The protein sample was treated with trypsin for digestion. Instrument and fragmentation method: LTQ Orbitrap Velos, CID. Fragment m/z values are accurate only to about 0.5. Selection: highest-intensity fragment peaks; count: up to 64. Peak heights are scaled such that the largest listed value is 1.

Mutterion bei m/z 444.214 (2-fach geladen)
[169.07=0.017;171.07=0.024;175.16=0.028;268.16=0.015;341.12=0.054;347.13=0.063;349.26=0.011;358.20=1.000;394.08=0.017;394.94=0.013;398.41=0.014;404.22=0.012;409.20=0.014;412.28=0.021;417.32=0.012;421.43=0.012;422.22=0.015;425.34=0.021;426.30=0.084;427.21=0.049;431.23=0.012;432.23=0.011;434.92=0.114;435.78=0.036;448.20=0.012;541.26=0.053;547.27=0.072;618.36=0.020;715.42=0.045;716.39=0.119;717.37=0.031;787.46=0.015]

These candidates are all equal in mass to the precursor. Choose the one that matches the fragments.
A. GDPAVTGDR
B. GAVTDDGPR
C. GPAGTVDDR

A = GDPAVTGDR. The counts of b and y ions that match are 9 for A, 1 for B and 1 for C.

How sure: very high
Matched peaks: 175.16 y1 | 341.12 b4 | 347.13 y3 | 358.20 y7^2 | 412.28 a5 | 434.92 prec-H2O^2 | 541.26 b6 | 547.27 y5 | 715.42 y7